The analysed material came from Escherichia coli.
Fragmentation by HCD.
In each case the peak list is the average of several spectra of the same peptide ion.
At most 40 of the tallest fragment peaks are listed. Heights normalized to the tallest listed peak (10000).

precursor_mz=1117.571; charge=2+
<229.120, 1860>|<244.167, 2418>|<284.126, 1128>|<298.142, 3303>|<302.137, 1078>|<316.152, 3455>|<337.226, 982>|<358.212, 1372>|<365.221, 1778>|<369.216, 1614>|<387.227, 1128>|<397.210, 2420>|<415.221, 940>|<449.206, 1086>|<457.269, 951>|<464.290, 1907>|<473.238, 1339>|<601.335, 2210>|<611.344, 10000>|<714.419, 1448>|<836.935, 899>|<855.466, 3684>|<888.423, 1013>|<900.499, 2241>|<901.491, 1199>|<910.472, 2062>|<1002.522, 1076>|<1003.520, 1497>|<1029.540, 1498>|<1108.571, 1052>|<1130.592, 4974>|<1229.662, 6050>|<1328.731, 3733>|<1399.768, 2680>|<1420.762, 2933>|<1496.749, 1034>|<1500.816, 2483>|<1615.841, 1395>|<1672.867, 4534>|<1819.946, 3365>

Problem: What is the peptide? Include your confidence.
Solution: {"IDSVFGDTAVVTEWLKDNPK": 0.99}

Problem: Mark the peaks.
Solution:
244.17: y2
358.21: y3
473.24: y4
601.34: y5
714.42: y6
900.50: y7
1029.54: y8
1130.59: y9
1229.66: y10
1328.73: y11
1399.77: y12
1500.82: y13
1615.84: y14
1672.87: y15
836.94: y15 2+
1819.95: y16
910.47: y16 2+
1003.52: y18 2+
229.12: b2
316.15: b3
415.22: b4
298.14: b3-H2O
397.21: b4-H2O
888.42: b9-H2O
387.23: a4
1108.57: precursor-H2O 2+
284.13: int. DSV-H2O
302.14: int. DSV
449.21: int. DSVF
901.49: y7 M+1

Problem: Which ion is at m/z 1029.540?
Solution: That peak, m/z 1029.540, is y8: the last 8 residues (EWLKDNPK), charge 1+.

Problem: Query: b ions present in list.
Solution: b2, b3 and b4.